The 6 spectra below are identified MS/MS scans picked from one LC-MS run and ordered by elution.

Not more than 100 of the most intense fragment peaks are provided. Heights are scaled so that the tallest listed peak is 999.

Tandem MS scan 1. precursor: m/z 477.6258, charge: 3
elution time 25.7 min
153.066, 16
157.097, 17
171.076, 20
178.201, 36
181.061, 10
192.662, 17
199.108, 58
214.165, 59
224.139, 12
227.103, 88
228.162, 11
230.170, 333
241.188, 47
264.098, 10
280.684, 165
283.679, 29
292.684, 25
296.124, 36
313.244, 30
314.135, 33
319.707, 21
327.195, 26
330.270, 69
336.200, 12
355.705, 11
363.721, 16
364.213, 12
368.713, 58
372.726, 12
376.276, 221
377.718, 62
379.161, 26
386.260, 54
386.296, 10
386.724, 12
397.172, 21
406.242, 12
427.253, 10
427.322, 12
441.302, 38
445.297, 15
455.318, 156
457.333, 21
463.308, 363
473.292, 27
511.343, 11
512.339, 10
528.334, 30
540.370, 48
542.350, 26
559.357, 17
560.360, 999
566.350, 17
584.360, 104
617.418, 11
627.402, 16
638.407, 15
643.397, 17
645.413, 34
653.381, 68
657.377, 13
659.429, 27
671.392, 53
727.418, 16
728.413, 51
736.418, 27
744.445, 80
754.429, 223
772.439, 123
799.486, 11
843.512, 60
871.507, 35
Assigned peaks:
376.28  y_1
463.31  y_2
560.36  y_3
280.68  y_3^2+
659.43  y_4
455.32  b_2
228.16  b_2^2+
584.36  b_3
292.68  b_3^2+
671.39  b_4
336.20  b_4^2+
772.44  b_5
386.72  b_5^2+
871.51  b_6
445.30  y_2-18
542.35  y_3-18
566.35  b_3-18
283.68  b_3-18^2+
653.38  b_4-18
327.20  b_4-18^2+
754.43  b_5-18
377.72  b_5-18^2+
427.25  b_6-18^2+
330.27  a_1
427.32  a_2
643.40  a_4
744.45  a_5
843.51  a_6
199.11  int PE-28
227.10  int PE
296.12  int PES-18
314.14  int PES
230.17  whole tag
Best candidate: K(tmt)PESTVPSK(tmt)
Confidence in the match: good, 95%
Next best: none
Modifications: a TMT 6/10/11-plex tag on K1 and a TMT 6/10/11-plex tag on K9
Order taken from the database: K1-P2

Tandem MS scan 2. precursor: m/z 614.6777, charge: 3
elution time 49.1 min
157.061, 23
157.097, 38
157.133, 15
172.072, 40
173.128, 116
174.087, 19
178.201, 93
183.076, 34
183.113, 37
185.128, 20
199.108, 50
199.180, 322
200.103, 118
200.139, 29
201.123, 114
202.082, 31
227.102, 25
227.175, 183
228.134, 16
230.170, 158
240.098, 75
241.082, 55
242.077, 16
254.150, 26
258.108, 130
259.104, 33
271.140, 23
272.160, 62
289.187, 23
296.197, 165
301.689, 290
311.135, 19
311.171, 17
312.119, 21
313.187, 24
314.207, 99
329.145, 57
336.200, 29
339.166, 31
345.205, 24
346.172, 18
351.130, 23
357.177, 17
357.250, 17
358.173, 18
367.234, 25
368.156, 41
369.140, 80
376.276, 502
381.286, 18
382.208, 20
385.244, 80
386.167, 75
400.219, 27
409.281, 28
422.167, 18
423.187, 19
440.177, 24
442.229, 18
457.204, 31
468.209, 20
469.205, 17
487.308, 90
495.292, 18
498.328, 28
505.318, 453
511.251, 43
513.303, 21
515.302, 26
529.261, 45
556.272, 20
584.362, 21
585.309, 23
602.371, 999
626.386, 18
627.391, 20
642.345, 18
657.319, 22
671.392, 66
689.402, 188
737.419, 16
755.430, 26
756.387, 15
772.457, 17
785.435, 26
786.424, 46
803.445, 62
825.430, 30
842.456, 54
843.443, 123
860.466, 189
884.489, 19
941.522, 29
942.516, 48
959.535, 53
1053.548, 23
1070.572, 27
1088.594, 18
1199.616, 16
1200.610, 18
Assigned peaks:
376.28  y_1
505.32  y_2
602.37  y_3
301.69  y_3^2+
689.40  y_4
345.21  y_4^2+
803.45  y_5
860.47  y_6
959.54  y_7
227.18  b_2
314.21  b_3
498.33  b_5
626.39  b_6
755.43  b_7
487.31  y_2-18
584.36  y_3-18
671.39  y_4-18
336.20  y_4-18^2+
785.44  y_5-18
786.42  y_5-17
842.46  y_6-18
843.44  y_6-17
941.52  y_7-18
942.52  y_7-17
1070.57  y_8-17
1199.62  y_9-17
296.20  b_3-18
409.28  b_4-18
737.42  b_7-18
199.18  a_2
157.10  int VG
157.13  int LA-28
172.07  int GN
173.13  int LS-28
174.09  int NS-28
183.11  int LS-18
185.13  int LA
199.11  int PE-28
200.10  int AQ
200.14  int QV-28
201.12  int LS
202.08  int NS
227.10  int PE
228.13  int QV
240.10  int QE-18
254.15  int SLA-18
258.11  int QE
259.10  int GNS
271.14  int VGN
272.16  int SLA
311.14  int AQE-18
313.19  int LAQ
329.15  int AQE
339.17  int EQV-18
357.18  int EQV
358.17  int VGNS
368.16  int QEQ-18
385.24  int LSLA
386.17  int QEQ
400.22  int SLAQ
442.23  int LAQE
457.20  int AQEQ
230.17  whole tag
1200.61  y_9-17 M+1
Best candidate: ILSLAQEQVGNSPEK(tmt)
Confidence in the match: firm, 99%
Next best: none
Modifications: a TMT 6/10/11-plex tag on K15
Order taken from the database: L4-A5

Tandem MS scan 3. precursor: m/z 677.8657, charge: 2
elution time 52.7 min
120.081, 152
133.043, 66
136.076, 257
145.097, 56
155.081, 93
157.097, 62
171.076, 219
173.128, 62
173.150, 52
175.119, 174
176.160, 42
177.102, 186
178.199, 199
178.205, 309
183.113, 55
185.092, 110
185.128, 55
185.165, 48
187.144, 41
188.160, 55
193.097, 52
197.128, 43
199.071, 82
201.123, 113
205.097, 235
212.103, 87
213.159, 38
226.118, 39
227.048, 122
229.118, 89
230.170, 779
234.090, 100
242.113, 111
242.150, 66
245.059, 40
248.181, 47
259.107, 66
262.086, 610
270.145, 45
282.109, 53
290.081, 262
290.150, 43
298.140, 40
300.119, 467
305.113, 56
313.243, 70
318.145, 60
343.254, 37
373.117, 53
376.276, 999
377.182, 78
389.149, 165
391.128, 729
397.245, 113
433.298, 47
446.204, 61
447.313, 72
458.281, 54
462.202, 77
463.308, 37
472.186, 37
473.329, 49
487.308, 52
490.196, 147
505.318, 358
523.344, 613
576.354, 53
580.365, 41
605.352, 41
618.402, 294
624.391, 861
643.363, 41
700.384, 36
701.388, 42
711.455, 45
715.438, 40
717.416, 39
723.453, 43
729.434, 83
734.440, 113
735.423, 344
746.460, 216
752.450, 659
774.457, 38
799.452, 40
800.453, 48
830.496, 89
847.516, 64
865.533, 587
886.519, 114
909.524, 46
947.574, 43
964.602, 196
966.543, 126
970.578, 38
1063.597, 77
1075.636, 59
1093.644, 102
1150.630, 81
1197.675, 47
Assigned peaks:
376.28  y_1
523.34  y_2
624.39  y_3
752.45  y_4
865.53  y_5
964.60  y_6
1093.64  y_7
262.09  b_2
391.13  b_3
490.20  b_4
734.44  y_4-18
735.42  y_4-17
847.52  y_5-18
947.57  y_6-17
1075.64  y_7-18
373.12  b_3-18
472.19  b_4-18
234.09  a_2
462.20  a_4
185.17  int VL-28
201.12  int EV-28
213.16  int VL
229.12  int EV
242.15  int LQ
290.08  int C(cam)E
377.18  int QTF
389.15  int C(cam)EV
120.08  immonium F
133.04  immonium C(cam)
230.17  whole tag
Best candidate: TC(cam)EVLQTFK(tmt)
Confidence in the match: firm, 99%
Next best: none
Modifications: carbamidomethylation on C2 and a TMT 6/10/11-plex tag on K9
Order taken from the database: T1-C2

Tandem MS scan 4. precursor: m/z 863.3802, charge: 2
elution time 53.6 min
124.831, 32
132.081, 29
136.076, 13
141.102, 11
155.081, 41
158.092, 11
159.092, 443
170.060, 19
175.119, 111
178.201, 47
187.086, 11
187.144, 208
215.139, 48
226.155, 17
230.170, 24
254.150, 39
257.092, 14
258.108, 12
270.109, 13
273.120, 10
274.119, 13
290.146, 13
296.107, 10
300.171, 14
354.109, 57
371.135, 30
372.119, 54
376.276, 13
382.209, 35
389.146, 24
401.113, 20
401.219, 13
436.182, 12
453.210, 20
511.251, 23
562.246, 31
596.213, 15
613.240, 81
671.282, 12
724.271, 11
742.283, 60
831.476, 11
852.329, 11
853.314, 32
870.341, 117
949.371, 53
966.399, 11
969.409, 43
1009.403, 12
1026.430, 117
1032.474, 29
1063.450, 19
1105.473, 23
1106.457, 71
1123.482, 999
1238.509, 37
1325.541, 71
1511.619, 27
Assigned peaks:
175.12  y_1
290.15  y_2
453.21  y_3
613.24  y_4
742.28  y_5
870.34  y_6
969.41  y_7
1026.43  y_8
1123.48  y_9
562.25  y_9^2+
1238.51  y_10
1325.54  y_11
1511.62  y_12
215.14  b_2
401.22  b_3
158.09  y_1-17
273.12  y_2-17
436.18  y_3-17
596.21  y_4-17
724.27  y_5-18
852.33  y_6-18
853.31  y_6-17
1009.40  y_8-17
1105.47  y_9-18
1106.46  y_9-17
187.14  a_2
155.08  int PG
254.15  int PGV
258.11  int QE
270.11  int DPG
274.12  int WS
300.17  int LW
371.14  int WSD-18
382.21  int PGVQ
389.15  int WSD
511.25  int PGVQE
671.28  int PGVQEC(cam)
136.08  immonium Y
159.09  immonium W
Best candidate: TLWSDPGVQEC(cam)YDR
Confidence in the match: firm, 99%
Next best: none
Modifications: carbamidomethylation on C11
Order taken from the database: T1-L2

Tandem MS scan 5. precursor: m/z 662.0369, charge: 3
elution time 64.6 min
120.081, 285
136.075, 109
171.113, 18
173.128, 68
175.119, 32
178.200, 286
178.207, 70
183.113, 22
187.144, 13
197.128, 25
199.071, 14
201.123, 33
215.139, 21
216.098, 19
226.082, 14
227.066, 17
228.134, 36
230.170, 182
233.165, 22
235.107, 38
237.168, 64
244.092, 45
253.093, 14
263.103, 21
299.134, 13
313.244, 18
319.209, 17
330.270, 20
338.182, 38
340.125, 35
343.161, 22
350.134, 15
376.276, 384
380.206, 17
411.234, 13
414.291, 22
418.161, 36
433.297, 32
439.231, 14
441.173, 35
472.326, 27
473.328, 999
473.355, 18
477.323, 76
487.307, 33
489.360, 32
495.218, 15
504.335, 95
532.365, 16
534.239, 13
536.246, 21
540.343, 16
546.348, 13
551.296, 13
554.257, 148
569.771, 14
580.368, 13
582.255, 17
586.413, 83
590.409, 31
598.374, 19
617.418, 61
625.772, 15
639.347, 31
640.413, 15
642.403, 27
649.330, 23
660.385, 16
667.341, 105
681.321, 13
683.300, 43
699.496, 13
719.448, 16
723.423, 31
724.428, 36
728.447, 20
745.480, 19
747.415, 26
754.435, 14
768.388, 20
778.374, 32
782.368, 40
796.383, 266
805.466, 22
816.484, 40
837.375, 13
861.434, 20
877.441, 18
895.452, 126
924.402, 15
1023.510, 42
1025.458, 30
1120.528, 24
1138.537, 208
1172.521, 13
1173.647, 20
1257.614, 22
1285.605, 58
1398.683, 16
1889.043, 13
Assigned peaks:
376.28  y_1
473.33  y_2
237.17  y_2^2+
586.41  y_3
699.50  y_4
215.14  b_2
439.23  b_4
554.26  b_5
667.34  b_6
796.38  b_7
895.45  b_8
1023.51  b_9
1138.54  b_10
569.77  b_10^2+
1285.61  b_11
1398.68  b_12
197.13  b_2-18
536.25  b_5-18
649.33  b_6-18
778.37  b_7-18
877.44  b_8-18
1120.53  b_10-18
187.14  a_2
411.23  a_4
639.35  a_6
768.39  a_7
1257.61  a_11
216.10  int QD-28
228.13  int VQ
235.11  int DF-28
244.09  int QD
253.09  int HD
263.10  int DF
340.13  int SHD
343.16  int VQD
441.17  int TSHD
495.22  int HDIE
120.08  immonium F
230.17  whole tag
Best candidate: ITSHDIEVQDFLIPK(tmt)
Confidence in the match: firm, 99%
Next best: none
Modifications: a TMT 6/10/11-plex tag on K15
Order taken from the database: I1-T2, S3-H4

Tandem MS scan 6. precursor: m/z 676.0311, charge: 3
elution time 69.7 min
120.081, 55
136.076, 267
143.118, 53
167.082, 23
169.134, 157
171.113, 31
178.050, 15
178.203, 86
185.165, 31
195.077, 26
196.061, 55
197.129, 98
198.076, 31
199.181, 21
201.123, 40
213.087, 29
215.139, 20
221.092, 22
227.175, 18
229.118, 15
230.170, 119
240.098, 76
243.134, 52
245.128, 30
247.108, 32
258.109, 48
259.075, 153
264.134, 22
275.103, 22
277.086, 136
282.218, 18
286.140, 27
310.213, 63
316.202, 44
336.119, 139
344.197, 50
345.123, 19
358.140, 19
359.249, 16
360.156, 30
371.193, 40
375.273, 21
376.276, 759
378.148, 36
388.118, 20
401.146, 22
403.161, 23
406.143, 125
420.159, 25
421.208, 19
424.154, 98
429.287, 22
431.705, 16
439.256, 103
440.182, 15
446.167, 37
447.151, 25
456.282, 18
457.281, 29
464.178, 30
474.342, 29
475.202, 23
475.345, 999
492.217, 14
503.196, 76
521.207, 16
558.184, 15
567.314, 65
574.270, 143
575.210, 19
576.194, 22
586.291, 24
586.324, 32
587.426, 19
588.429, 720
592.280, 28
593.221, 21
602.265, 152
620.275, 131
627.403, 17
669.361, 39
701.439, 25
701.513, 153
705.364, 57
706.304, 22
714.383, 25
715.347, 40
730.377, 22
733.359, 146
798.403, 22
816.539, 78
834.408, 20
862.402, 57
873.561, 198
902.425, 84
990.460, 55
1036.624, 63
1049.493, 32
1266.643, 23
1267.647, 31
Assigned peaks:
376.28  y_1
475.35  y_2
588.43  y_3
701.51  y_4
816.54  y_5
873.56  y_6
1036.62  y_7
277.09  b_2
424.15  b_3
521.21  b_4
620.28  b_5
733.36  b_6
862.40  b_7
990.46  b_8
359.25  y_1-17
213.09  b_2-64
259.08  b_2-18
360.16  b_3-64
406.14  b_3-18
503.20  b_4-18
602.27  b_5-18
669.36  b_6-64
715.35  b_6-18
798.40  b_7-64
592.28  a_5
705.36  a_6
834.41  a_7
169.13  int PV-28
197.13  int PV
199.18  int IL-28
201.12  int DI-28
215.14  int IE-28
221.09  int YG
227.18  int IL
229.12  int DI
240.10  int EQ-18
243.13  int IE
245.13  int FP
258.11  int EQ
286.14  int GDI
310.21  int PVI
336.12  int YGD
344.20  int FPV
371.19  int IEQ
439.26  int PVIE
457.28  int FPVI
464.18  int QYGD
567.31  int PVIEQ
730.38  int PVIEQY
120.08  immonium F
136.08  immonium Y
230.17  whole tag
Best candidate: EM(ox)FPVIEQYGDILVK(tmt)
Confidence in the match: firm, 99%
Next best: none
Modifications: oxidation on M2 and a TMT 6/10/11-plex tag on K15
Order taken from the database: E1-M2

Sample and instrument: Material from Mus musculus was analysed. Sample details: run type: fraction series; material: liver; genotype: Hlcs floxed; time: 24 h fasted; tmt mix: eGFP-injected control and iCre-injected Hlcs liver knockout; fraction: 14. The protease here was trypsin. Instrument used: Orbitrap Fusion Lumos. Fragmentation used: HCD.